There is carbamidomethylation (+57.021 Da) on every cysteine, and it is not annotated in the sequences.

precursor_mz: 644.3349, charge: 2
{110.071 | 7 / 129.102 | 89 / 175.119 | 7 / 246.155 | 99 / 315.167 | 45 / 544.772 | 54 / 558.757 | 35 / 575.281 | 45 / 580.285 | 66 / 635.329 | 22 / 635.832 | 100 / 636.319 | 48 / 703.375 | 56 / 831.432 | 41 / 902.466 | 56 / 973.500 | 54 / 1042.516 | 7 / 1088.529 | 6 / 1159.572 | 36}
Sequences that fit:
  KADAAQKAEEAR | 99%
Mods: none
Chemical formula: C52H90N18O20
Precursor mass error: -2.0 ppm
Share of listed intensity explained: 80%
Bonds covered: 9 of 11
Marked peaks: 175.119 [y(1)] | 246.155 [y(2)] | 315.167 [b(3)] | 544.772 [y(10)²⁺] | 575.281 [y(5)] | 580.285 [y(11)²⁺] | 635.329 [precursor-H2O²⁺] | 635.832 [precursor-NH3²⁺] | 703.375 [y(6)] | 831.432 [y(7)] | 902.466 [y(8)] | 973.500 [y(9)] | 1042.516 [b(10)] | 1088.529 [y(10)] | 1159.572 [y(11)]

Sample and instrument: This sample is of Pseudomonas putida KT2440 origin. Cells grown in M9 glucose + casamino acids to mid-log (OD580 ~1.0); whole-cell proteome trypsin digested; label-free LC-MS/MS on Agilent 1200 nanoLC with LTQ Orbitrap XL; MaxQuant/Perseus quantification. Sample conditions: strain: PaW85 (KT2440 isogenic); material: whole cells; genotype: rluA deletion; medium: M9 glucose + casamino acids; time: mid-log phase. Proteins were cut into peptides with trypsin. Data were collected on LTQ Orbitrap XL.